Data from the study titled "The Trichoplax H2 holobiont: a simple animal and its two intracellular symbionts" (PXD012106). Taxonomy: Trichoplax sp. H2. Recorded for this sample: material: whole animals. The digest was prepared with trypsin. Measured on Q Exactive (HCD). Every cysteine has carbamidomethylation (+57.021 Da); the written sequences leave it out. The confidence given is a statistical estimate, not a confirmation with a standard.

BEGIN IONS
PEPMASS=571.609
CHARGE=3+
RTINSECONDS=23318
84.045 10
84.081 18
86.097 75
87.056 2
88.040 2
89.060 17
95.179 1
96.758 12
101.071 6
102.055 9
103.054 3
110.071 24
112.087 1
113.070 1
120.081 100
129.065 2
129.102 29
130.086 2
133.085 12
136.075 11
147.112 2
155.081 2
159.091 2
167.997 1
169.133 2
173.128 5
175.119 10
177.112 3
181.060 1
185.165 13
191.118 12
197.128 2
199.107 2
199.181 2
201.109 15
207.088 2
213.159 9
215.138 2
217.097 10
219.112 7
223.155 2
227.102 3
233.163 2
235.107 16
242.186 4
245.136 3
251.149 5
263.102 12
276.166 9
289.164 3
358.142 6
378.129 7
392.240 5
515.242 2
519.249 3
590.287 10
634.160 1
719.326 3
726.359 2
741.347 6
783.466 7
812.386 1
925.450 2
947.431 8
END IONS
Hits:
* FDDFLKDLEANETR 0.99
Elemental formula: C75H113N19O27 | Explained intensity: 53% | Cleavages seen: 8 of 13 | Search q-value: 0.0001 | Precursor neutral mass: 1711.805 Da
Explained peaks: 84.045 is immonium E-H2O | 84.081 is immonium K-NH3 | 86.097 is immonium L/I | 87.056 is immonium N | 88.040 is immonium D | 102.055 is immonium E | 112.087 is immonium R-NH3 | 120.081 is immonium F | 175.119 is y1 | 235.107 is a2 | 242.186 is int. LK | 263.102 is b2 | 276.166 is y2 | 378.129 is b3 | 519.249 is y4 | 590.287 is y5 | 719.326 is y6 | 947.431 is y8